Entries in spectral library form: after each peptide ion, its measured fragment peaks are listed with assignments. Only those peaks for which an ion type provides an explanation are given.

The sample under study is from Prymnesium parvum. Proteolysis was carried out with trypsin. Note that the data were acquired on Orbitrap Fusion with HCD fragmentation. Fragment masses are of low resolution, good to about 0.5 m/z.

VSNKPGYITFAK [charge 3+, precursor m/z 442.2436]
Mz 120.09 Int 2461 = imm F
Mz 129.11 Int 10000 = y1-H2O
Mz 136.16 Int 943 = imm Y
Mz 147.14 Int 1824 = y1
Mz 159.13 Int 1541 = a2
Mz 187.13 Int 535 = b2
Mz 201.11 Int 383 = y2-NH3
Mz 218.20 Int 1148 = y2
Mz 301.16 Int 604 = b3
Mz 365.21 Int 986 = y3
Mz 466.30 Int 1771 = y4
Mz 799.48 Int 646 = y7
Mz 896.51 Int 5513 = y8
Mz 1024.61 Int 369 = y9
Estimated confidence: firm, 99%

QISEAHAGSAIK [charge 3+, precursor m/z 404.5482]
Mz 110.06 Int 7131 = imm H
Mz 129.13 Int 10000 = y1-H2O
Mz 147.19 Int 5906 = y1
Mz 214.19 Int 1594 = a2
Mz 224.16 Int 1051 = b2-H2O
Mz 260.15 Int 1722 = y2
Mz 301.21 Int 722 = a3
Mz 342.17 Int 1554 = y7++
Mz 377.78 Int 1211 = y8++
Mz 418.25 Int 2359 = y4
Mz 441.22 Int 1512 = b9++ or b4-NH3
Mz 458.26 Int 8733 = b4
Mz 459.28 Int 1802 = b4 iso1
Mz 475.32 Int 1360 = y5
Mz 511.31 Int 2267 = b5-H2O
Mz 529.25 Int 3933 = b5
Mz 530.24 Int 1000 = b5 iso1
Mz 546.33 Int 2571 = y6
Mz 683.39 Int 1303 = y7
Mz 754.40 Int 796 = y8
Estimated confidence: firm, 99%

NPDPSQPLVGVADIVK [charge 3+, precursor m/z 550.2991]
Mz 129.21 Int 2195 = y1-H2O
Mz 147.07 Int 4599 = y1
Mz 195.12 Int 1884 = b2-NH3
Mz 212.03 Int 2556 = b2
Mz 228.17 Int 3457 = y2-H2O
Mz 327.18 Int 2427 = b3
Mz 511.21 Int 2188 = b5
Mz 545.22 Int 1921 = y5
Mz 621.27 Int 3384 = b6-H2O
Mz 639.35 Int 10000 = b6
Mz 701.44 Int 7290 = y7
Estimated confidence: firm, 99%

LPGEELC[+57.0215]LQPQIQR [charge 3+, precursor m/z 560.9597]
Mz 175.12 Int 1244 = y1
Mz 303.18 Int 323 = y2
Mz 321.17 Int 1313 = y5++
Mz 397.21 Int 237 = b4
Mz 400.21 Int 239 = b7++
Mz 416.32 Int 659 = y3
Mz 544.36 Int 841 = y4
Mz 639.33 Int 1332 = b6
Mz 640.38 Int 486 = b6 iso1
Mz 641.45 Int 10000 = y5
Mz 642.43 Int 1816 = y5 iso1
Mz 752.52 Int 850 = y6-NH3
Mz 769.50 Int 474 = y6
Mz 799.42 Int 2323 = b7
Mz 800.42 Int 349 = b7 iso1
Mz 912.39 Int 417 = b8
Estimated confidence: firm, 99%

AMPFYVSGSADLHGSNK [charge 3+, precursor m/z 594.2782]
Mz 136.11 Int 8325 = imm Y
Mz 147.15 Int 2692 = y1
Mz 175.15 Int 10000 = a2
Mz 203.08 Int 2142 = b2
Mz 261.20 Int 1031 = y2
Mz 271.71 Int 1159 = y5++
Mz 328.17 Int 1226 = y6++
Mz 405.22 Int 4160 = y4
Mz 493.32 Int 1191 = y10++
Mz 527.22 Int 3105 = y15+++
Mz 537.21 Int 2801 = y11++
Mz 542.28 Int 3257 = y5
Mz 586.75 Int 1709 = y12++
Mz 655.41 Int 1817 = y6
Mz 770.43 Int 2202 = y7
Mz 790.28 Int 1388 = y15++
Mz 985.50 Int 2151 = y10
Mz 1055.54 Int 1271 = y11-NH3
Mz 1072.52 Int 7533 = y11
Mz 1171.65 Int 2240 = y12
Mz 1334.61 Int 1155 = y13
Estimated confidence: firm, 99%

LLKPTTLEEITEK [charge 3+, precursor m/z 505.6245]
Mz 129.15 Int 10000 = y1-H2O
Mz 147.12 Int 4060 = y1
Mz 199.18 Int 4653 = a2
Mz 258.14 Int 2010 = y2-H2O
Mz 276.25 Int 1957 = y2
Mz 377.19 Int 4143 = y3
Mz 378.27 Int 1470 = y3 iso1
Mz 452.28 Int 1038 = b4
Mz 490.40 Int 2842 = y4
Mz 601.40 Int 2834 = y5-H2O
Mz 619.39 Int 2566 = y5
Mz 654.54 Int 1396 = b6
Mz 748.43 Int 3599 = y6
Estimated confidence: firm, 99%